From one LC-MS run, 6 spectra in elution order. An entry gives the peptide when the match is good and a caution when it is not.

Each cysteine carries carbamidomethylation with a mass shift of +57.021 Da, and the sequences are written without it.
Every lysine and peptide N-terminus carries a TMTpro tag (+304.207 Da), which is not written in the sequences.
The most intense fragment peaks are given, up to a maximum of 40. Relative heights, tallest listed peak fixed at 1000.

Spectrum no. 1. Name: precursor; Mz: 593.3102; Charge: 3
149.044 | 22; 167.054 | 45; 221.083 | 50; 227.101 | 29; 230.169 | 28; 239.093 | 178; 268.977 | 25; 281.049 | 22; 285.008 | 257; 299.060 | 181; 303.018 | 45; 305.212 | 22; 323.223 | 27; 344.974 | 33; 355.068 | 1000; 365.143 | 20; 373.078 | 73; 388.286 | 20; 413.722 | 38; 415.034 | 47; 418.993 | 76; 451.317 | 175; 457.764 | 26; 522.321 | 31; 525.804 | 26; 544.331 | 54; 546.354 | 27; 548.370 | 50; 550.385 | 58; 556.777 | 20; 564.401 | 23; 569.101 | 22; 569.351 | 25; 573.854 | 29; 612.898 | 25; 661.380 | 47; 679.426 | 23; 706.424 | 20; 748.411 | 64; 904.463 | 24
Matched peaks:
305.212: whole tag
451.317: y1
546.354: b3
550.385: y2
661.380: b4
679.426: y3
748.411: b5
904.463: b7-H3PO4
ID: AGIDSSS(ph)PEVK 70%; AGIDSS(ph)SPEVK 20%
The peaks do not settle the modification site.

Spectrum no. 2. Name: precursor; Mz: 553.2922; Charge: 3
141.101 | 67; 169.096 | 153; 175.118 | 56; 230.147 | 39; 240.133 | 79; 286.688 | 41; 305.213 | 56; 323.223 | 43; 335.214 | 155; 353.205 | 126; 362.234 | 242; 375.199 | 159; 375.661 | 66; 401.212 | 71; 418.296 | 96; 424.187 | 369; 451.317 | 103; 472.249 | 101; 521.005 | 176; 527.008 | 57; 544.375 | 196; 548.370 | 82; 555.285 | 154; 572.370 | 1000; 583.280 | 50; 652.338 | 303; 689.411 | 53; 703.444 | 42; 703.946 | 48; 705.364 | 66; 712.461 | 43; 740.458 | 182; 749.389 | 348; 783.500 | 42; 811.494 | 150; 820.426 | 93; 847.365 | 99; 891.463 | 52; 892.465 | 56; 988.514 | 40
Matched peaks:
141.101: PA-CO internal
169.096: PA internal
175.118: y1
240.133: PAA internal
305.213: whole tag
362.234: b1
375.199: y7-H3PO4(2+)
375.661: y6(2+)
401.212: y3
424.187: y7(2+)
472.249: y4
544.375: a3
555.285: y5-H3PO4
572.370: b3
652.338: y6-H3PO4
712.461: a5
740.458: b5
749.389: y7-H3PO4
783.500: a6
811.494: b6
820.426: y8-H3PO4
847.365: y7
891.463: y9-H3PO4
892.465: y9-H3PO4 M+1
988.514: y10-H3PO4
ID: GPLPAAPPT(ph)APER 99%

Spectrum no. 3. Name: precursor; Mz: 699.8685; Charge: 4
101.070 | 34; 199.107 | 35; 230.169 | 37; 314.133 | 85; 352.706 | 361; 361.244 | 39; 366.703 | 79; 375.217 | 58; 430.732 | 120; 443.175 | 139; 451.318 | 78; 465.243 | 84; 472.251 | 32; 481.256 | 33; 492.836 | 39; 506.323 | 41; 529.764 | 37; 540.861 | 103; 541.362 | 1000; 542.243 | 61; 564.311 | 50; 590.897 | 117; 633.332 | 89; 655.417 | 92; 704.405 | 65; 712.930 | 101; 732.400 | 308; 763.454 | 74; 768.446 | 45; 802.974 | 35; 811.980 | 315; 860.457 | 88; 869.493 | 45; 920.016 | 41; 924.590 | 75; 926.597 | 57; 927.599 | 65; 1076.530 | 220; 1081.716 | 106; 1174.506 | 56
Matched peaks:
101.070: Q immonium
199.107: PT internal
314.133: TDP internal
361.244: y4(3+)
443.175: PTDE internal
451.318: y1
465.243: b1
492.836: y3(2+)
541.362: y4(2+)
542.243: PTDEV internal
564.311: b2
590.897: y5(2+)
633.332: b3-H3PO4
655.417: y6(2+)
712.930: y7(2+)
732.400: b4-H3PO4
763.454: y8(2+)
802.974: y9-H2O(2+)
811.980: y9(2+)
860.457: b5-H3PO4
869.493: y10(2+)
920.016: y11(2+)
1076.530: b7-H3PO4
1081.716: y4
1174.506: b7
ID: CVS(ph)VQTDPTDEVPTKK 99%

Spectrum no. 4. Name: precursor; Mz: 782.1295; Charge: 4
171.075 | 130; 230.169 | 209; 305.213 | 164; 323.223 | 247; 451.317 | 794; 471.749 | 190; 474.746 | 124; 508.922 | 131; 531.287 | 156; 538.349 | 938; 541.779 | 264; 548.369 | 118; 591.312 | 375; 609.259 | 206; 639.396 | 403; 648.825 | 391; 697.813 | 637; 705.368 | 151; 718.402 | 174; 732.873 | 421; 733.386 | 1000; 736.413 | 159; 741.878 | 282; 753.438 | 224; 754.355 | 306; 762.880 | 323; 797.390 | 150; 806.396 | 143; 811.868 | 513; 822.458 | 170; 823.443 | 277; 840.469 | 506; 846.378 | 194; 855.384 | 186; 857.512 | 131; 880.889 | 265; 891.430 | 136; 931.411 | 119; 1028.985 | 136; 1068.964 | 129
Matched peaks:
305.213: whole tag
451.317: y1
471.749: b6(2+)
538.349: y2
541.779: b8-H3PO4(2+)
591.312: b9-H3PO4(2+)
639.396: y3
648.825: b10-H3PO4(2+)
697.813: b10(2+)
705.368: b11-H3PO4(2+)
718.402: b4
736.413: y4-NH3
753.438: y4
754.355: b11(2+)
762.880: b12-H3PO4(2+)
806.396: b13-H3PO4(2+)
811.868: b12(2+)
822.458: y5-H2O
823.443: y5-NH3
840.469: y5
846.378: b13-H2O(2+)
855.384: b13(2+)
ID: GLQDHSAS(ph)VDLDSSTSSTLSNTSK 75%; GLQDHS(ph)ASVDLDSSTSSTLSNTSK 20%
The peaks do not settle the modification site.

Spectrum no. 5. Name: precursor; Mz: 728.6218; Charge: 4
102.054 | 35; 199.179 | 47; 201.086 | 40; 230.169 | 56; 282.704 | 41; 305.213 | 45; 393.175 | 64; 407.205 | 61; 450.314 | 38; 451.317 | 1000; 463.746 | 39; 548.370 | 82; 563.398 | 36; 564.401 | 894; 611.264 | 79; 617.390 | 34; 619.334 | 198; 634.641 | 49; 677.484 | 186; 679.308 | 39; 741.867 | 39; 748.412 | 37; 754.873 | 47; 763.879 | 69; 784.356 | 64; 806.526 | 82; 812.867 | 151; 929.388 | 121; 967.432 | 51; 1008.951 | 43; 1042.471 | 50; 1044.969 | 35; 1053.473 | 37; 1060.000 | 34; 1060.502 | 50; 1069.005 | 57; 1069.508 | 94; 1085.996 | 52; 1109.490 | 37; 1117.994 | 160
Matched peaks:
102.054: E immonium
201.086: AE internal
282.704: y2(2+)
305.213: whole tag
451.317: y1
564.401: y2
611.264: PPDTAE internal
619.334: b4-H3PO4
677.484: y3
763.879: b12-H3PO4(2+)
784.356: b11(2+)
806.526: y4
812.867: b12(2+)
929.388: b6
967.432: b15(2+)
1008.951: b16-H2O(2+)
1042.471: b7
1044.969: b17-NH3(2+)
1053.473: b17(2+)
1069.005: b18-H3PO4(2+)
1069.508: b18-H3PO4(2+) M+1
1109.490: b18-NH3(2+)
1117.994: b18(2+)
ID: GSTS(ph)PDLLM(ox)HQGPPDTAEIIK 75%; GS(ph)TSPDLLM(ox)HQGPPDTAEIIK 10%; GST(ph)SPDLLM(ox)HQGPPDTAEIIK 10%
The peaks do not settle the modification site.

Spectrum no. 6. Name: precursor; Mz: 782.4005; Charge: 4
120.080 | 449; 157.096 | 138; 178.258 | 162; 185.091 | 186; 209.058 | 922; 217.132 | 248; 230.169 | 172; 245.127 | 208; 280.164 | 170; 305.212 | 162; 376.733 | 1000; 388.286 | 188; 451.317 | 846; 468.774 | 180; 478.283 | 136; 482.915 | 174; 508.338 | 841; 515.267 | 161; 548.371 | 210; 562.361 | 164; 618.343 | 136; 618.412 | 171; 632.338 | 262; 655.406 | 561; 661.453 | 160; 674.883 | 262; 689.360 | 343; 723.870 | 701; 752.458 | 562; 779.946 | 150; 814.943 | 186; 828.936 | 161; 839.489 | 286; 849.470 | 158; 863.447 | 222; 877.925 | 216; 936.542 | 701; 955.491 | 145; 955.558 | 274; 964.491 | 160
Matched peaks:
120.080: F immonium
157.096: PS-CO internal
185.091: PS internal
217.132: FP-CO internal
245.127: FP internal
305.212: whole tag
376.733: y4(2+)
451.317: y1
468.774: y6(2+)
478.283: b7-H3PO4(2+)
508.338: y2
562.361: b2
632.338: b9(2+)
655.406: y3
689.360: b10(2+)
723.870: b11-H3PO4(2+)
752.458: y4
828.936: b13-H3PO4(2+)
839.489: y5
877.925: b13(2+)
936.542: y6
955.558: b7-H3PO4
ID: TRPGAVS(ph)PLNS(ph)PLSTTFPSPFGK 95%

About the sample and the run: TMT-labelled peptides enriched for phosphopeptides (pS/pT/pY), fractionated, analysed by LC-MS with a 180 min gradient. Recorded for this sample: fraction: 6. The enzyme used for digestion was trypsin. Fragmentation technique: HCD.